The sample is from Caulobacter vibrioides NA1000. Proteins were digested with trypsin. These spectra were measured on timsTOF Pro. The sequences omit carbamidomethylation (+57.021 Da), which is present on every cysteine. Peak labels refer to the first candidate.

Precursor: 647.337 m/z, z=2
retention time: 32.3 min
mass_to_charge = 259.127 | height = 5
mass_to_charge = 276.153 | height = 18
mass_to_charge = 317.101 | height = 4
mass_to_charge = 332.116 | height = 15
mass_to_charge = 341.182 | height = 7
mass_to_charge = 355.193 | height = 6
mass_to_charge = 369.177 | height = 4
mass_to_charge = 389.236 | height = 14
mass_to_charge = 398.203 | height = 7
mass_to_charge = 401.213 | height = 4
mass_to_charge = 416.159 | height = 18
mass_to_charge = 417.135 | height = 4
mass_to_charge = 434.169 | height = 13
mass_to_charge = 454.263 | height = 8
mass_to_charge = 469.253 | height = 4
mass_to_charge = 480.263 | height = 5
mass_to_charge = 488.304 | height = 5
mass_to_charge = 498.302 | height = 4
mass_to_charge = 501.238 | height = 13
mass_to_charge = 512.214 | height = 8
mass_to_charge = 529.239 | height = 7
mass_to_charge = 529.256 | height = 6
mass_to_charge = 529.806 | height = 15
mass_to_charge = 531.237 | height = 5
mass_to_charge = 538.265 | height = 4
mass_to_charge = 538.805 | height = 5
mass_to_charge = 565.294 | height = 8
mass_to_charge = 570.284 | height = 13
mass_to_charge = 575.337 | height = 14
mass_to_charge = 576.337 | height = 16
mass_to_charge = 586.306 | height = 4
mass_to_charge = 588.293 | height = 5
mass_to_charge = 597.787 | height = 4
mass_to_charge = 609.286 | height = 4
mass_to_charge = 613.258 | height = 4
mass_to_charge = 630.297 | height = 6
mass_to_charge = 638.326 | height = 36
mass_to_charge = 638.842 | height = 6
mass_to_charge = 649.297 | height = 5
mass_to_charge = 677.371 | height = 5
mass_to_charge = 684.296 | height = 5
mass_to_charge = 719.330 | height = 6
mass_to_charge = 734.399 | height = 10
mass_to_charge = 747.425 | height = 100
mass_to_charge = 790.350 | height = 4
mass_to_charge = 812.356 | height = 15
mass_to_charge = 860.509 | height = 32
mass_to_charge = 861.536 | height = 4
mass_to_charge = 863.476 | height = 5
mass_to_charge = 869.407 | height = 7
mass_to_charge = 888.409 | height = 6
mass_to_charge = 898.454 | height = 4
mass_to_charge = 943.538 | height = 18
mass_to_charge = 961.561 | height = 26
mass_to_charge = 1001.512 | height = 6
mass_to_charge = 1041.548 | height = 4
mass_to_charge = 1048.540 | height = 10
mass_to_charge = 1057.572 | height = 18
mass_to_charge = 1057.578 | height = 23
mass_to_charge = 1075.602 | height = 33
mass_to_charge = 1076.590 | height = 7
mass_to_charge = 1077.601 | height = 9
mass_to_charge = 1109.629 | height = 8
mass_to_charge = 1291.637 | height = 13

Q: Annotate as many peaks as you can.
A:
276.153,y2 +KE
389.236,y3 +I
488.304,y4 +V
575.337,y5 +S
747.425,y7 +TA
860.509,y8 +L
961.561,y9 +T
1075.602,y10 +N
434.169,b4
719.330,b7 +LTA
259.127,y2-NH3
943.538,y9-H2O
1057.578,y10-H2O
416.159,b4-H2O
529.239,b5-H2O
630.297,b6-H2O
888.409,b9-NH3
1001.512,b10-NH3
565.294,b11-NH3++
638.326,precursor-H2O++

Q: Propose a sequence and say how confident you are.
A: SMNTLTASVIKE (0.99)